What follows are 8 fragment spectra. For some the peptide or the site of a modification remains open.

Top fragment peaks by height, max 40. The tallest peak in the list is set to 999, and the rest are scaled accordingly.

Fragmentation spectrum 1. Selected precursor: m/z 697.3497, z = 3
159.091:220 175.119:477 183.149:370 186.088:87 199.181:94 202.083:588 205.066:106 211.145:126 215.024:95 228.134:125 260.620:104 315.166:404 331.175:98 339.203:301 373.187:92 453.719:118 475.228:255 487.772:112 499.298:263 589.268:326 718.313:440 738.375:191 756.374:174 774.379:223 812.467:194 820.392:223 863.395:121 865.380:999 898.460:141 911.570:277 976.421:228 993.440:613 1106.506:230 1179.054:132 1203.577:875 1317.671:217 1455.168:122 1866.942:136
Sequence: SNLVGM[+15.9949]GVLPLQFENGQDR [0.99]
Elemental formula: C89H144N26O30S
Monoisotopic mass: 2089.0262 Da
Protein: Aconitate hydratase A (acnA, Q9I3F5)
Observed mass: 2089.027 Da
Ions assigned: 865.38 is y7 | 1203.58 is y10 | 993.44 is y8 | 202.08 is b2 | 175.12 is y1 | 718.31 is y6 | 315.17 is b3 | 183.15 is int(LP-CO) | 589.27 is y5 | 339.20 is int(PLQ) | 475.23 is y4 | 976.42 is y8-NH3 | 774.38 is b8 | 756.37 is b8-H2O | 211.15 is int(LP) | 228.13 is int(NL) | 205.07 is int(GM[+15.9949]) | 186.09 is int(GQ)

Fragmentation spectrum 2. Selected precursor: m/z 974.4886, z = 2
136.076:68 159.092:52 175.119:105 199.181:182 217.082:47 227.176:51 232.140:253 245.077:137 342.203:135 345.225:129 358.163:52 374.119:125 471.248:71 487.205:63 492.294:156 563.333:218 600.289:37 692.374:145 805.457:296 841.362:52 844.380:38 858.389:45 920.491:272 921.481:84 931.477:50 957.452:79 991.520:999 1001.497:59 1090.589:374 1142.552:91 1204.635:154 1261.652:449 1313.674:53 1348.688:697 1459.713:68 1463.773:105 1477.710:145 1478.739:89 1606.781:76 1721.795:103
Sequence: LLDEESGNVADLEAFIGR [0.99]
Elemental formula: C84H134N22O31
Monoisotopic mass: 1946.9585 Da
Observed mass: 1946.963 Da
Ions assigned: 991.52 is y9 | 1348.69 is y13 | 1261.65 is y12 | 1090.59 is y10 | 805.46 is y7 | 920.49 is y8 | 232.14 is y2 | 563.33 is y5 | 199.18 is a2 | 492.29 is y4 | 1204.64 is y11 | 692.37 is y6 | 245.08 is int(DE) | 342.20 is b3 | 345.23 is y3 | 374.12 is int(DEE) | 175.12 is y1 | 1721.80 is y16 | 957.45 is b9 | 1606.78 is y15 | 471.25 is b4 | 1459.71 is y14-H2O | 487.21 is int(LDEE) | 841.36 is b8-NH3 | 358.16 is int(LDE) | 227.18 is b2 | 217.08 is int(ES) | 858.39 is b8 | 600.29 is b5

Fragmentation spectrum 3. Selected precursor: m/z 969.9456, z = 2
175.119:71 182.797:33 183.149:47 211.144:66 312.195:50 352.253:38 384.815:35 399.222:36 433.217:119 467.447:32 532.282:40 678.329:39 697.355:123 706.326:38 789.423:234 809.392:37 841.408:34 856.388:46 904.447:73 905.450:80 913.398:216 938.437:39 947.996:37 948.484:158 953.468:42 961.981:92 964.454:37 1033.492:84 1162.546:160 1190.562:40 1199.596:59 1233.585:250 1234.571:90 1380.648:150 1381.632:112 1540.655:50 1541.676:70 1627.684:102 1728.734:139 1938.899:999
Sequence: LPTSC[+57.0215]FAEEDGSIVNSGR [0.99]
Elemental formula: C80H127N23O31S
Monoisotopic mass: 1937.8789 Da
Observed mass: 1937.877 Da
Ions assigned: 1233.59 is y12 | 789.42 is y8 | 913.40 is y17 2+ | 1162.55 is y11 | 1380.65 is y13 | 1728.73 is y16 | 433.22 is y4 | 1627.68 is y15 | 1033.49 is y10 | 905.45 is y9 M+1 | 904.45 is y9 | 175.12 is y1 | 211.14 is b2 | 1540.66 is y14 | 312.20 is b3 | 183.15 is a2 | 532.28 is y5 | 678.33 is a6 | 706.33 is b6 | 399.22 is b4

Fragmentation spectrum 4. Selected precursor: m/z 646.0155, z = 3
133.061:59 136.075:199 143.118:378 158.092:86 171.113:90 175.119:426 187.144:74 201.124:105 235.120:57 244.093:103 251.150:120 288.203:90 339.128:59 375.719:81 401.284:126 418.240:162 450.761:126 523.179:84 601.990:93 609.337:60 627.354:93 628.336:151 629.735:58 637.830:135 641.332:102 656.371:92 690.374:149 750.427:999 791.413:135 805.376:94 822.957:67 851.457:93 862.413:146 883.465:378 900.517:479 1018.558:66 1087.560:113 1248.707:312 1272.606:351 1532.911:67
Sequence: GLGGELKPHM[+15.9949]PLSVEVTR [0.90]
Elemental formula: C84H142N24O26S
Monoisotopic mass: 1935.0248 Da
Protein: Aconitate hydratase A (acnA, Q9I3F5)
Observed mass: 1935.025 Da
Ions assigned: 900.52 is y8 | 175.12 is y1 | 883.47 is y16 2+ | 143.12 is a2 | 690.37 is y6 | 450.76 is y8 2+ | 244.09 is int(GGE) | 641.33 is y11 2+ | 171.11 is b2 | 158.09 is y1-NH3 | 609.34 is y11-CH4SO 2+

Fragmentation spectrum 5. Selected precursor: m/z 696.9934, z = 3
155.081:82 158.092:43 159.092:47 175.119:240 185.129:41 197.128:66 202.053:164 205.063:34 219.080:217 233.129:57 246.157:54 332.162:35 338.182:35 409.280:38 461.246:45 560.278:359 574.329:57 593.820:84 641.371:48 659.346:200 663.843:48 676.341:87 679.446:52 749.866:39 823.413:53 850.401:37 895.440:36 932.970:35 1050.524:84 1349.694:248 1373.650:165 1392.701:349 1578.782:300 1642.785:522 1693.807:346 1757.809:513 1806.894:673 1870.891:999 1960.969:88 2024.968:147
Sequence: AM[+15.9949]LDGSGDREISTTM[+15.9949]AFVR [0.90]
Elemental formula: C85H141N25O32S2
Monoisotopic mass: 2087.9616 Da
Protein: Pyruvate dehydrogenase E1 component (aceE, Q59637)
Observed mass: 2087.958 Da
Ions assigned: 1870.89 is y17 | 1806.89 is y17-CH4SO | 1642.79 is y15 | 1757.81 is y16 | 1693.81 is y16-CH4SO | 1578.78 is y15-CH4SO | 175.12 is y1 | 219.08 is b2 | 155.08 is b2-CH4SO | 823.41 is y7-H2O | 663.84 is y11 2+ | 158.09 is y1-NH3 | 749.87 is y13 2+ | 332.16 is b3

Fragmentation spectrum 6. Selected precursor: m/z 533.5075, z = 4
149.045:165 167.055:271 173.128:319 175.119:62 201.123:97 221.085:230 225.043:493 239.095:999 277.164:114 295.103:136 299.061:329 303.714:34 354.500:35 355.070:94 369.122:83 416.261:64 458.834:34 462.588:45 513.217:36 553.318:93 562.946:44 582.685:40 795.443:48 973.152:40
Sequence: SLEDHFDISYELEHQIR [0.90]
Elemental formula: C94H139N25O32
Monoisotopic mass: 2130.0018 Da
Protein: UTP--glucose-1-phosphate uridylyltransferase (galU, Q9I291)
Observed mass: 2130.001 Da
Ions assigned: 173.13 is a2 | 277.16 is y4 2+ | 201.12 is b2 | 553.32 is y4 | 416.26 is y3 | 175.12 is y1 | 795.44 is y6 | 562.95 is y13 3+

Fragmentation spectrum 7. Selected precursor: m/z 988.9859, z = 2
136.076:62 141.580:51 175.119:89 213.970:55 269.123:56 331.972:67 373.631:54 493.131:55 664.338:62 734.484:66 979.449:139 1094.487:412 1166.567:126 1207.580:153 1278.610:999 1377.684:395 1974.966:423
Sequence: AEGQTLVAIDSGANVNFDR [0.90]
Elemental formula: C83H133N25O31
Monoisotopic mass: 1975.9599 Da
Observed mass: 1975.957 Da
Ions assigned: 1278.61 is y12 | 1094.49 is y10 | 1377.68 is y13 | 1207.58 is y11 | 979.45 is y9 | 175.12 is y1

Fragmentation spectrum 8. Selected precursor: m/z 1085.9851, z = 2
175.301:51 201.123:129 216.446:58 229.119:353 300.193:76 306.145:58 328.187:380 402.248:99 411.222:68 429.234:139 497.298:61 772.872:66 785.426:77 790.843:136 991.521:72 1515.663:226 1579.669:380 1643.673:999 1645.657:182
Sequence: VEVVTPEDYM[+15.9949]GDVM[+15.9949]GDLNR [0.55]
Observed mass: 2169.956 Da
Ions assigned: 1643.67 is y14 | 328.19 is b3 | 1579.67 is b14-H2O | 229.12 is b2 | 429.23 is int(EVVT) | 201.12 is a2 | 402.25 is y3 | 300.19 is a3

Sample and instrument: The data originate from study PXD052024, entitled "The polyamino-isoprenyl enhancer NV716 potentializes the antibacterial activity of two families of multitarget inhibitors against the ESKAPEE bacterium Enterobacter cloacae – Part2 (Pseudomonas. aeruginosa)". The sample comes from Pseudomonas aeruginosa BWHPSA046. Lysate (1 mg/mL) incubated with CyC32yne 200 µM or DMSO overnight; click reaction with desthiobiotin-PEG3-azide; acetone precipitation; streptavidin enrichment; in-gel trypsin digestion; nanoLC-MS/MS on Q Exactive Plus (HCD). Cleaved with trypsin. The peptides were measured on Q Exactive Plus. Peaks come from MaxQuant's processed lists, in which most multiply charged fragments are given as 1+.